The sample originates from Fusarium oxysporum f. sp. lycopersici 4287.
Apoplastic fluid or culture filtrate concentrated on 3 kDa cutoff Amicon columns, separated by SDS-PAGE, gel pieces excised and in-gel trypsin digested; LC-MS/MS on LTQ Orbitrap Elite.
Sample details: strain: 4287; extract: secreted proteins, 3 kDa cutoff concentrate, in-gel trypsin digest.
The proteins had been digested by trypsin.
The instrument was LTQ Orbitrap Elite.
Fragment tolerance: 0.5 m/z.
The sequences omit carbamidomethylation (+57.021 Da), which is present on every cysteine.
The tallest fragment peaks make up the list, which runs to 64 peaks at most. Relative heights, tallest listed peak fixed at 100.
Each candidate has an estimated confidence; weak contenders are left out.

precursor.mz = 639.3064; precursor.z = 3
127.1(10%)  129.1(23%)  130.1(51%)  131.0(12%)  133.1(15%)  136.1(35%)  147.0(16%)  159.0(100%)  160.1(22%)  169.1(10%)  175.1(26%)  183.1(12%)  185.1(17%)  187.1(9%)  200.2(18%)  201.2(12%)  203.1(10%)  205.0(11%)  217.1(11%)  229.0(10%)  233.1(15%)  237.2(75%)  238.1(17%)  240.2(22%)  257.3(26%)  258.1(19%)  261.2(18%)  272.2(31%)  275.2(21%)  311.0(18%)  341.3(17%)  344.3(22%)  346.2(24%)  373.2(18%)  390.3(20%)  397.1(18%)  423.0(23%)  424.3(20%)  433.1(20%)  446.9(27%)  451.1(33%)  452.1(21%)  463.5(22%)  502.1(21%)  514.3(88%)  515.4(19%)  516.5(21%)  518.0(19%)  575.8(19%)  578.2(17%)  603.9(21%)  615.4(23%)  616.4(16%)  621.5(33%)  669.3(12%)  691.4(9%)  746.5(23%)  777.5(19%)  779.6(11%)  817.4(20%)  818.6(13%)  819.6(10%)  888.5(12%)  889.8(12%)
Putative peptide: TYWIYDWAAMTPAAQK
Assignment confidence: 99%
Alternative assignments: none
Mods: none
Mass error: -0.0 ppm
Intensity explained: 41%
Backbone bonds with an ion: 9 of 15
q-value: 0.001
Source protein: Uncharacterized protein (FOXG_17014, A0A0J9WBF3)
Observed mass: 1914.897 Da
Residues whose order the peaks leave open: T1-W3, I4-W7, P12-A13
Explained peaks: 129.1 y1-18, 130.1 y1-17, 136.1 immonium Y, 147.0 y1, 159.0 immonium W, 237.2 a2, 275.2 y2, 346.2 y3, 451.1 b3, 514.3 y5, 515.4 y5 M+1, 615.4 y6, 746.5 y7, 817.4 y8, 818.6 y8 M+1, 888.5 y9